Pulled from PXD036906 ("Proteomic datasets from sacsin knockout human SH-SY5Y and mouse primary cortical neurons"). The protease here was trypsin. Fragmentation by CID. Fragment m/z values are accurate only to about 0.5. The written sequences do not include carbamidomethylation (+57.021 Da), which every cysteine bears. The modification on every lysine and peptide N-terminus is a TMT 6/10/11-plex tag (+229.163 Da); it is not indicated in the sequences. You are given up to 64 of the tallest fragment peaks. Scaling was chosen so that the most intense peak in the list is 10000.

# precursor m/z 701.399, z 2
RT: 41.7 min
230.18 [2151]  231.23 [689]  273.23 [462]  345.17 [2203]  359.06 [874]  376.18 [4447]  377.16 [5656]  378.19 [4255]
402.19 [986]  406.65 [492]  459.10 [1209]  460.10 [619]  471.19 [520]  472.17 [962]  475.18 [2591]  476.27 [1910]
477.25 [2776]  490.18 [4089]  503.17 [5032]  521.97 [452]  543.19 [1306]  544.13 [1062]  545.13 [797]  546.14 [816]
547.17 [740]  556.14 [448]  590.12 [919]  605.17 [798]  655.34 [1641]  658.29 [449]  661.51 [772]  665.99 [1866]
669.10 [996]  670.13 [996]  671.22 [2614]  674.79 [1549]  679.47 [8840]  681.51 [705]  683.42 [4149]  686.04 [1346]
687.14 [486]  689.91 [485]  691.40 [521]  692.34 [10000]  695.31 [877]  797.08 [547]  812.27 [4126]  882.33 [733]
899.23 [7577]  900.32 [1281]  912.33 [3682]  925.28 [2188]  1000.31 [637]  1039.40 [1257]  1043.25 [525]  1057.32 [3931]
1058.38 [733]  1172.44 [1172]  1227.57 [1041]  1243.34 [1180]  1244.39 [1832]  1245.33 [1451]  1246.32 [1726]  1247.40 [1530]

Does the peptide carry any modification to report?
The answer is no.

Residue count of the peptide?
Residue count: 11.

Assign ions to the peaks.
* 692.34 = prec-H2O++
* 899.23 = y8
* 503.17 = b3
* 812.27 = b6
* 1057.32 = y10
* 477.25 = y4
* 671.22 = a5
* 475.18 = a3
* 345.17 = b1
* 925.28 = b7
* 900.32 = y8 13C
* 1039.40 = b8
* 459.10 = y4-H2O
* 1227.57 = b10
* 402.19 = b2
* 590.12 = y5
* 882.33 = y8-NH3
* 1058.38 = y10 13C
* 1000.31 = y9

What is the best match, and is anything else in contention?
DGTPVIINTSR
Confidence in the match: 99%
Alternative assignments: none found

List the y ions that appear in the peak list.
y4, y5, y8, y9 and y10.